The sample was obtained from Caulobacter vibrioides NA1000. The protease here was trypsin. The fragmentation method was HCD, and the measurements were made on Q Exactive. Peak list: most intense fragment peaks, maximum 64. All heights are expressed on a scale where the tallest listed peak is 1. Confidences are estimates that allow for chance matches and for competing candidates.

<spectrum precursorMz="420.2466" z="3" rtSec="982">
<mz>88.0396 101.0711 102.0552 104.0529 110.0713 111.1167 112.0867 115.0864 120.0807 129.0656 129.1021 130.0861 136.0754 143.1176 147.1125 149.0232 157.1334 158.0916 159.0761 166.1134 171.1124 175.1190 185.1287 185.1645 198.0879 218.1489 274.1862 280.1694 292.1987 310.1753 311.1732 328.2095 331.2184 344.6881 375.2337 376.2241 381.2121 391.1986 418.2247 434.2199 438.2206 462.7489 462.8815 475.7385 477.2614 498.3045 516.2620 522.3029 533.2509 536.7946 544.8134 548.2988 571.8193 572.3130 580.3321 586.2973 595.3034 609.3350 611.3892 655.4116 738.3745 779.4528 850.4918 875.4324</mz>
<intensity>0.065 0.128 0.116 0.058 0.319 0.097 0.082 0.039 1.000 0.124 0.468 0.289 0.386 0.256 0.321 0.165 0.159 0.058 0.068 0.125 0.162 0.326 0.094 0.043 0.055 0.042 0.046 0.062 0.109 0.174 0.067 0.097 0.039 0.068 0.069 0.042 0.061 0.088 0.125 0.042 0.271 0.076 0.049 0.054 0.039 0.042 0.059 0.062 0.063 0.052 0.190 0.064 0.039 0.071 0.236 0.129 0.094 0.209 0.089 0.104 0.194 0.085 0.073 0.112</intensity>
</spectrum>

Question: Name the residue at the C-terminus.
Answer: Lysine, i.e. K.

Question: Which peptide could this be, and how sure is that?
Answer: VAVRQPNLAYK
Conf.: high

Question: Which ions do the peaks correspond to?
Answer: 129.1021 y(1)-H2O, 136.0754 immonium Y, 147.1125 y(1), 130.0861 y(1)-NH3, 143.1176 a(2), 580.3321 y(10)^2+, 544.8134 y(9)^2+, 310.1753 y(2), 171.1124 b(2), 101.0711 immonium Q, 112.0867 immonium R-NH3, 344.6881 y(6)-NH3^2+, 548.2988 b(10)-NH3^2+, 381.2121 y(3), 571.8193 y(10)-NH3^2+
Likely co-fragmented peptide: AGTGVHESFTVR (3+, m/z 420.88): 129.0656 b(2), 175.1190 y(1), 274.1862 y(2), 375.2337 y(3), 522.3029 y(4), 609.3350 y(5), 738.3745 y(6), 875.4324 y(7)